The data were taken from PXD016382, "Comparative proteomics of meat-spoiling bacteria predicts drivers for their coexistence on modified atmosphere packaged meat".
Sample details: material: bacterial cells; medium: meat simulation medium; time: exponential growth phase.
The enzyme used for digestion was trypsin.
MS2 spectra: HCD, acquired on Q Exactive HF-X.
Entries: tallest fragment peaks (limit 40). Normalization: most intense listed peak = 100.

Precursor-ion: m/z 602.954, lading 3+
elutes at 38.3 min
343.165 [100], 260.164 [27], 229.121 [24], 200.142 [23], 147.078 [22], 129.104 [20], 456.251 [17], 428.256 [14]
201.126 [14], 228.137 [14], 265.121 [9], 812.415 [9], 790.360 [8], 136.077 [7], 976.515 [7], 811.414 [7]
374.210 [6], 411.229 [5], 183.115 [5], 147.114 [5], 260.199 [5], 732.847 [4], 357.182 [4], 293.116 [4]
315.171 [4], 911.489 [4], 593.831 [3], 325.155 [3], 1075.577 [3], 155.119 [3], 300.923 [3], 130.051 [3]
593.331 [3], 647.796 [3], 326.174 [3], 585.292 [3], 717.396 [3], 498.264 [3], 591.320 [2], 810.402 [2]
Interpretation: NLDGLAENRGDDDFQK, probability 90%
Mods: none
Elemental formula: C74H115N23O30
Intensity explained: 56%
Backbone bonds with an ion: 4 of 15
Annotated peaks: 129.104 y1-H2O | 147.114 y1 | 200.142 a2 | 201.126 internal-LD-CO | 228.137 b2 | 229.121 internal-LD | 315.171 a3 | 325.155 b3-H2O | 343.165 b3 | 357.182 internal-DGLA | 647.796 y11++ | 732.847 y13++ | 790.360 y14++